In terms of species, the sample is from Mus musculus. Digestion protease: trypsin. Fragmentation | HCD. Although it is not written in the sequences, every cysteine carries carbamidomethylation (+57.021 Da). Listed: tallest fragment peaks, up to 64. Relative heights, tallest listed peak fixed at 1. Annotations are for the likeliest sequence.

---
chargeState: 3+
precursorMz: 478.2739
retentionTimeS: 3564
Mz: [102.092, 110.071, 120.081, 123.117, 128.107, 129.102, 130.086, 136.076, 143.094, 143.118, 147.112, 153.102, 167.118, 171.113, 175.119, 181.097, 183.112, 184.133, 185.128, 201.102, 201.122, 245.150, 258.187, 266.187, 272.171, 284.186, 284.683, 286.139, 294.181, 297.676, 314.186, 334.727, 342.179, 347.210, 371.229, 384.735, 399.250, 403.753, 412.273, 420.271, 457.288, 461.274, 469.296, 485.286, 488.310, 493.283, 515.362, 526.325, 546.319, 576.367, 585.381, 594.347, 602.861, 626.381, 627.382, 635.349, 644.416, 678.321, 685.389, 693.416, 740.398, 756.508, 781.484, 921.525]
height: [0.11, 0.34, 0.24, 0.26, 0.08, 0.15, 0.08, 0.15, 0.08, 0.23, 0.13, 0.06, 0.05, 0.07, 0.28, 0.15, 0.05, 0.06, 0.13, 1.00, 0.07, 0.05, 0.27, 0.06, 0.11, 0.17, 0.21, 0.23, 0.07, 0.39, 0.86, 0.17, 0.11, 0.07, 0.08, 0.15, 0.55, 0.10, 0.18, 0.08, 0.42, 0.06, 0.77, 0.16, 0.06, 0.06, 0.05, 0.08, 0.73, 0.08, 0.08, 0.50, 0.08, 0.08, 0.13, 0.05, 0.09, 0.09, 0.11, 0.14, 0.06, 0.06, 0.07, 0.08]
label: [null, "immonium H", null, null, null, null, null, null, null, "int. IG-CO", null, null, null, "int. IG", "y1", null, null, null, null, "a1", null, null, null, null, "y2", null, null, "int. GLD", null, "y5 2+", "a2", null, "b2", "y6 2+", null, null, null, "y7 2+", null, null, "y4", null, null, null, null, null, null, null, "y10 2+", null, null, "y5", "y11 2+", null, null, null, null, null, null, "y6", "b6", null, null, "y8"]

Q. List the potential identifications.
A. (+42.01)-WIGLDLVHGKPR, probability 0.90

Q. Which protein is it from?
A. T-complex protein 1 subunit alpha (Tcp1, P11983), residues 485 to 496.